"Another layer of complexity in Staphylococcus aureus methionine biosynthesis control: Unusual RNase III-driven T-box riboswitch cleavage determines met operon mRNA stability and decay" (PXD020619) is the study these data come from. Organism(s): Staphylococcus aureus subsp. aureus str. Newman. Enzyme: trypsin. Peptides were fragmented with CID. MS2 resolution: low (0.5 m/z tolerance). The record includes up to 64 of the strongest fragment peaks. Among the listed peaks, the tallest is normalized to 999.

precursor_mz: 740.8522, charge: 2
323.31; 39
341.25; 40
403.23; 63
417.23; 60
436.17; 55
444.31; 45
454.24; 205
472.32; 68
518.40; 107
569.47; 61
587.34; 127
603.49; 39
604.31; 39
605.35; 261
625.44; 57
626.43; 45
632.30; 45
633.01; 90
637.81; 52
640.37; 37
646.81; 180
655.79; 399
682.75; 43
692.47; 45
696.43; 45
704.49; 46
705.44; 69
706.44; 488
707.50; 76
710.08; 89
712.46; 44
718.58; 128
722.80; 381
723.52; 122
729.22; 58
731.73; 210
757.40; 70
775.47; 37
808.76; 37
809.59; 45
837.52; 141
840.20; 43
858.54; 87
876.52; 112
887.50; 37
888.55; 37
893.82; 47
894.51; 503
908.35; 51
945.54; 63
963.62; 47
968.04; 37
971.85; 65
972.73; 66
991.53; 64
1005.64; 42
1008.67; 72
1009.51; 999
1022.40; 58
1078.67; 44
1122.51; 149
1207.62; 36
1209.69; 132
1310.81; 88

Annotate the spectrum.
403.23	y3 +FAR[Label:13C(6)15N(4)]
518.40	y4 +D
605.35	y5 +S
706.44	y6 +T
837.52	y7 +M
894.51	y8 +G
1009.51	y9 +D
1122.51	y10 +I
1209.69	y11 +S
1310.81	y12 +T
655.79	y12^2
705.44	y13^2 +V
472.32	b5
775.47	b8 +DGM
876.52	b9 +T
963.62	b10 +S
1078.67	b11 +D
991.53	y9-18
646.81	y12-18^2
341.25	b4-18
454.24	b5-18
569.47	b6-18
757.40	b8-18
858.54	b9-18
945.54	b10-18
1207.62	b12-18
444.31	a5
587.34	b6 or y5-18
731.73	precursor-18^2
707.50	y6+i

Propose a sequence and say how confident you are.
AVTSIDGMTSDFAR[Label:13C(6)15N(4)] (very strong)